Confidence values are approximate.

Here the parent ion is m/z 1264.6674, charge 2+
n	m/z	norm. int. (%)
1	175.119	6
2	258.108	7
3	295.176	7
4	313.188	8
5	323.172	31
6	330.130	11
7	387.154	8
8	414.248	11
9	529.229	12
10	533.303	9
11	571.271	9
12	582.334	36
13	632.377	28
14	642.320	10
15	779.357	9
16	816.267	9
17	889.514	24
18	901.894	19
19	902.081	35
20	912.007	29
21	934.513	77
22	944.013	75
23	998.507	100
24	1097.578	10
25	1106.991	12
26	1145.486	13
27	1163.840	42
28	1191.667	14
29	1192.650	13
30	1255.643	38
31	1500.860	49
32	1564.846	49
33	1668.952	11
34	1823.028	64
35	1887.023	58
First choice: LAQEEAPGPAPLVSAVPM[Oxidation]ATPAPAAR (confidence 0.90)
Mods: oxidation on M18; Monoisotopic mass: 2527.3105 Da; Precursor mass error: +3.9 ppm; Share of listed intensity explained: 73%; Species: Homo sapiens; Measured neutral mass: 2527.320 Da; Stretches of unproven order: L1-Q3, P7-A10, P11-V13, S14-A15, P17-T20, P21-A22, P23-A25
Explained peaks: y_1 (175.12), internal QE (258.11), b_3-H2O (295.18), b_3 (313.19), internal APGP (323.17), internal EEA (330.13), internal QEE (387.15), y_4 (414.25), b_5 (571.27), y_6 (582.33), b_6 (642.32), b_8-NH3 (779.36), y_10-CH4SO (934.51), y_20++ (944.01), y_10 (998.51), y_11 (1097.58), y_13 (1255.64), y_16-CH4SO (1500.86), y_16 (1564.85), y_18-CH4SO (1668.95), y_20-CH4SO (1823.03), y_20 (1887.02)

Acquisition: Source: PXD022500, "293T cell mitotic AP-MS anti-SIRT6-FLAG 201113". The biological material was derived from Homo sapiens. Experimental condition: strain: HEK293T; material: cells; treatment: paclitaxel (mitotic arrest); time: mitosis; medium: DMEM with 10% fetal bovine serum; extract: anti-FLAG immunoprecipitation, in-gel digest. enzyme=trypsin. Spectra were recorded on Q Exactive HF using HCD fragmentation.